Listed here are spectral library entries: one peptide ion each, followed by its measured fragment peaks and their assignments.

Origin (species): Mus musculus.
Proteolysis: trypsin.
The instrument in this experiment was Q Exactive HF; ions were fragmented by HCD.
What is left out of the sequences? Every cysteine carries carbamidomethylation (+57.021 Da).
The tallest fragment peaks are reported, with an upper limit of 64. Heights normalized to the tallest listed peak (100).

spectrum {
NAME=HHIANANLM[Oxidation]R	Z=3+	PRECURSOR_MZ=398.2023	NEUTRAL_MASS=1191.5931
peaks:
129.102/28%;
129.581/6%;
141.065/6%;
158.092/7% <y1-17>;
175.118/36% <y1>;
186.086/6% <int. AN>;
215.578/4%;
216.128/7%;
223.155/5% <int. HI-28>;
226.118/5%;
229.116/9%;
230.127/6% <b4^2>;
247.127/13% <a2>;
251.149/8% <int. HI>;
258.098/32%;
258.154/23% <y2-64>;
275.124/100% <b2>;
287.146/9% <b5^2>;
302.705/5%;
304.987/6%;
322.151/9% <y2>;
350.176/15%;
370.198/47% <b3-18>;
371.242/32%;
380.205/8%;
381.221/7%;
388.207/40% <b3>;
435.235/19% <y3>;
459.242/21% <b4>;
468.255/10%;
485.280/30% <y4-64>;
496.253/8%;
532.249/6% <y4-17>;
549.280/9% <y4>;
556.322/8%;
573.284/21% <b5>;
636.307/6%;
653.331/7%;
827.445/5%;
1205.783/5%
}
Reliability: confident, 99%

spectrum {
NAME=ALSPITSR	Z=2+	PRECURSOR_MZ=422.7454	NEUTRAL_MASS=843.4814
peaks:
120.081/20%;
127.086/3%;
129.102/14%;
130.086/9%;
136.075/20%;
139.086/3%;
141.102/17%;
147.112/14%;
157.097/50%;
157.133/50% <a2>;
158.091/4% <y1-17>;
167.081/3%;
169.096/13%;
173.128/3%;
175.118/17% <y1>;
183.149/7%;
185.091/32%;
185.128/23% <b2>;
186.124/3%;
187.143/5%;
191.081/3%;
201.123/3%;
238.118/8%;
242.149/5%;
244.164/9% <a3>;
245.124/4% <y2-17>;
249.159/4%;
254.132/4%;
256.128/10%;
262.150/7% <y2>;
268.164/4%;
270.143/4%;
272.168/4%;
283.143/5%;
287.170/13% <y5^2>;
302.641/3%;
339.164/4%;
341.218/5%;
359.166/5%;
363.197/14% <y3>;
370.705/10%;
375.166/4%;
376.193/14%;
379.710/15%;
384.177/4%;
392.685/40%;
413.697/5%;
414.190/5%;
420.245/8%;
438.270/3%;
476.281/10% <y4>;
489.276/25%;
496.262/6%;
531.273/5%;
535.317/3%;
548.302/9%;
573.333/19% <y5>;
590.323/62%;
619.314/3%;
643.351/15%;
644.345/4%;
660.363/18% <y6>;
661.363/100%;
758.414/5%
}
Reliability: confident, 99%